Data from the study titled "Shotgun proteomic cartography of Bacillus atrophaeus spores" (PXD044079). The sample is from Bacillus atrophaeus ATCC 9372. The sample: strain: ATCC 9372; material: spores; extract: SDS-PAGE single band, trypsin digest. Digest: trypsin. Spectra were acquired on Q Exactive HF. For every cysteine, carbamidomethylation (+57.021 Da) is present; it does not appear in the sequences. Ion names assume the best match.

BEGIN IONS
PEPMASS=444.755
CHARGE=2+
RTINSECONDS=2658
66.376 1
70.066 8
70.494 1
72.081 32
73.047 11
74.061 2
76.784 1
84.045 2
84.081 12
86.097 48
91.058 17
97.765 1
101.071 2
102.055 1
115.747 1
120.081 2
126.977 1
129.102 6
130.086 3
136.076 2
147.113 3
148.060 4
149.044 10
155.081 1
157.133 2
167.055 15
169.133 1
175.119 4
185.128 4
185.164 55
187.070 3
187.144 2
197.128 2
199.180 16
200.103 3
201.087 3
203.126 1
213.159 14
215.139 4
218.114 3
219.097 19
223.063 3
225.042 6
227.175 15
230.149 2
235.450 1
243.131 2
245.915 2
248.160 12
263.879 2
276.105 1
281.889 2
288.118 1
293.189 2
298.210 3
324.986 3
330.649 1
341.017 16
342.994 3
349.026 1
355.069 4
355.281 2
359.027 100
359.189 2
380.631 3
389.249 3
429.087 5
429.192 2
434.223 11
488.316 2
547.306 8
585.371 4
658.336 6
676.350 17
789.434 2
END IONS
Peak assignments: 147.113 [y1] | 248.160 [y2] | 434.223 [y4] | 547.306 [y5] | 676.350 [y6] | 789.434 [y7] | 213.159 [b2] | 129.102 [y1-H2O] | 130.086 [y1-NH3] | 230.149 [y2-H2O] | 359.189 [y3-H2O] | 658.336 [y6-H2O] | 185.164 [a2] | 288.118 [internal GET] | 72.081 [V immonium] | 74.061 [T immonium] | 84.045 [E-H2O immonium] | 84.081 [K-NH3 immonium] | 86.097 [L/I immonium] | 102.055 [E immonium]
What it could be:
- VIEIGETK (99%)
Chemical formula: C39H69N9O14
Monoisotopic mass: 887.4964 Da
Explained intensity: 42%
Source protein: (3R)-hydroxymyristoyl-ACP dehydratase (fabZ, A0ABM5LTM0)
Location: 25-32
Measured neutral mass: 887.495 Da